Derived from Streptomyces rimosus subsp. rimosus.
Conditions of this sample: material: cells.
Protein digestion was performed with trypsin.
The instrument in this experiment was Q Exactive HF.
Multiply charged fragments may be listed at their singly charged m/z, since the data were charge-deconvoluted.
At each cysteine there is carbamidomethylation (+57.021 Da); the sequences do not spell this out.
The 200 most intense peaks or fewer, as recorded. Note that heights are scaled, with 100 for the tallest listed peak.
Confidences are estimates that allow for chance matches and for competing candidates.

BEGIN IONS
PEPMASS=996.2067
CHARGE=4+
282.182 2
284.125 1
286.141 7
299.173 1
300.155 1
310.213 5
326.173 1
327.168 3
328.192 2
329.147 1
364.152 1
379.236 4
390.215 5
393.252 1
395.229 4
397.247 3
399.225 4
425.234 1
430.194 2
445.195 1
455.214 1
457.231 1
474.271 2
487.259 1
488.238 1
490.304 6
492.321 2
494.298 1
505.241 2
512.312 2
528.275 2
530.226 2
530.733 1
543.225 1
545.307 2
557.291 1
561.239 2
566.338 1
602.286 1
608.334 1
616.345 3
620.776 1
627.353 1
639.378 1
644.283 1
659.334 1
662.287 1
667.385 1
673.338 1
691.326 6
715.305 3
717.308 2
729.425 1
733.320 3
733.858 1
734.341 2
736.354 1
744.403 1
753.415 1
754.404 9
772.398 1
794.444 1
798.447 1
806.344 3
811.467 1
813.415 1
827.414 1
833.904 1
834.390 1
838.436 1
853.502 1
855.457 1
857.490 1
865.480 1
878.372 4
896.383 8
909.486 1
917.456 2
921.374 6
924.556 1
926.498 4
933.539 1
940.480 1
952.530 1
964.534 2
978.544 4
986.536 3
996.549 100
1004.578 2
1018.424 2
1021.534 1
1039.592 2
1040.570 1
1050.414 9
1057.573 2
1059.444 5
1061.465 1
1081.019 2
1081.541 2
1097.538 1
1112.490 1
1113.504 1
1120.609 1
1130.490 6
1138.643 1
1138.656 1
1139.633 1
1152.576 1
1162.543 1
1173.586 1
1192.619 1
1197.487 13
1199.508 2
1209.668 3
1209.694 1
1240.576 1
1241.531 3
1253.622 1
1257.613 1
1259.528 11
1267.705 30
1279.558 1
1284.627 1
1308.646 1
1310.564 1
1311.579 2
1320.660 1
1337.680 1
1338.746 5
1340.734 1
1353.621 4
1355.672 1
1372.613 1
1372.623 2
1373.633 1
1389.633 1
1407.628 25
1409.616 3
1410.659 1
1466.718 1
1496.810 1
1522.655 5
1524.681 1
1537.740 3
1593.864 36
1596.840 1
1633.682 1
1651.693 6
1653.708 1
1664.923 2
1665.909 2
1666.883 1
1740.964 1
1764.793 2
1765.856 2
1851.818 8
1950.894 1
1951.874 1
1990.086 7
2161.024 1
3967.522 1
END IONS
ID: TAEQMTAYYAELVDAYPLVSIEDPLFEDDWDGWK isolated at M+1
Posterior probability: 0.99
Monoisotopic mass: 3979.8026 Da
Protein's organism: Streptomyces rimosus
Observed mass: 3980.798 Da (M+1 peak)
Ions assigned: 284.125 -> b3-H2O, 286.141 -> internal-VDA, 310.213 -> internal-PLV, 326.173 -> internal-DPL, 328.192 -> internal-LVD, 329.147 -> internal-AEQ, 364.152 -> internal-YAE, 390.215 -> y3, 397.247 -> internal-PLVS, 399.225 -> internal-LVDA, 430.194 -> b4, 445.195 -> internal-SIED, 455.214 -> internal-IEDP, 457.231 -> internal-ELVD, 487.259 -> internal-PLFE, 505.241 -> y4, 543.225 -> b5-H2O, 561.239 -> b5, 602.286 -> internal-PLFED, 639.378 -> internal-PLVSIE, 644.283 -> b6-H2O, 662.287 -> b6, 691.326 -> y5, 715.305 -> b7-H2O, 717.308 -> internal-PLFEDD, 733.320 -> b7, 806.344 -> y6, 878.372 -> b8-H2O, 896.383 -> b8, 921.374 -> y7, 1050.414 -> y8, 1059.444 -> b9, 1081.019 -> y18++, 1112.490 -> b10-H2O, 1113.504 -> b10-H2O isotope, 1130.490 -> b10, 1162.543 -> y19++, 1197.487 -> y9, 1241.531 -> b11-H2O, 1259.528 -> b11, 1310.564 -> y10, 1311.579 -> y10 isotope, 1372.623 -> b12, 1373.633 -> b12 isotope, 1389.633 -> y11-H2O, 1407.628 -> y11, 1522.655 -> y12, 1633.682 -> y13-H2O, 1651.693 -> y13, 1764.793 -> y14, 1851.818 -> y15, 1950.894 -> y16, 1951.874 -> y16 isotope, 2161.024 -> y18